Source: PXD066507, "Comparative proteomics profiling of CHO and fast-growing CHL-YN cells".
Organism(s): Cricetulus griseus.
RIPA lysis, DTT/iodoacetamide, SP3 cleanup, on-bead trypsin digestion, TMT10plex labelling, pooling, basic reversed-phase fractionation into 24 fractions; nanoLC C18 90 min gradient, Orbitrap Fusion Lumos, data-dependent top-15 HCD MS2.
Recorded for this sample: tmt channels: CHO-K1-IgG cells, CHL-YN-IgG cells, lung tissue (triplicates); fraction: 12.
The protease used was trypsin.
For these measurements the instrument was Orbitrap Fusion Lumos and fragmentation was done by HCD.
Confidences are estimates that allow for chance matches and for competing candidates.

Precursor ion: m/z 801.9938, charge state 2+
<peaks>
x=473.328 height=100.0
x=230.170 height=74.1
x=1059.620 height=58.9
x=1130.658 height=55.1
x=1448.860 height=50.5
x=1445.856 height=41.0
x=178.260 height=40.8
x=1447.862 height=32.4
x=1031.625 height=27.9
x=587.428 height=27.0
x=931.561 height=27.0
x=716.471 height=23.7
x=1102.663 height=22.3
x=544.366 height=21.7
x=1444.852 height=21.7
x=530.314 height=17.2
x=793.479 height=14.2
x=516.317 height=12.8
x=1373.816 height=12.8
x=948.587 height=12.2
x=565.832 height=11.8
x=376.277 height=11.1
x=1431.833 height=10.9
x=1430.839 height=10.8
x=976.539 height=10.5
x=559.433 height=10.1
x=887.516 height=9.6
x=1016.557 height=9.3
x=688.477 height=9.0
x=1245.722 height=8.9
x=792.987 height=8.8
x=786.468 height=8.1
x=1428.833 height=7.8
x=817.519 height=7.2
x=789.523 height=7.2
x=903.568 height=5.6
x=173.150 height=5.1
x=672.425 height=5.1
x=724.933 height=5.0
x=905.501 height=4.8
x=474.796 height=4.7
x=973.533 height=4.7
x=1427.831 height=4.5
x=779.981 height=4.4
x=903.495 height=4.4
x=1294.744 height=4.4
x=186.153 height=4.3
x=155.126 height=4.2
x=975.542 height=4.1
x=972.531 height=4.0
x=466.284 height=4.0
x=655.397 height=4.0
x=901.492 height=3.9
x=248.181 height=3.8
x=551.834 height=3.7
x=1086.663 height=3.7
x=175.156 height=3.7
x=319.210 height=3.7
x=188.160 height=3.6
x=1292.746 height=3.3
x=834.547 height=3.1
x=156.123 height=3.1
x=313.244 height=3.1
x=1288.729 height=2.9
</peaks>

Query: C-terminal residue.
K, that is, lysine.

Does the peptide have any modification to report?
Yes, the following: a TMT 6/10/11-plex tag on the N-terminus, a TMT 6/10/11-plex tag on K1 and a TMT 6/10/11-plex tag on K8.

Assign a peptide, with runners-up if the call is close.
[+229.1629]-K[+229.1629]ETNQAPK[+229.1629] (0.99)

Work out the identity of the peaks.
376.277 y1 | 473.328 y2 | 544.366 y3 | 672.425 y4 | 786.468 y5 | 887.516 y6 | 1016.557 y7 | 587.428 b1 | 716.471 b2 | 817.519 b3 | 931.561 b4 | 466.284 b4++ | 1059.620 b5 | 530.314 b5++ | 1130.658 b6 | 565.832 b6++ | 655.397 y4-NH3 | 559.433 a1 | 688.477 a2 | 789.523 a3 | 903.568 a4 | 1031.625 a5 | 1102.663 a6 | 792.987 parent-H2O++ | 793.479 parent-NH3++ | 230.170 tag ion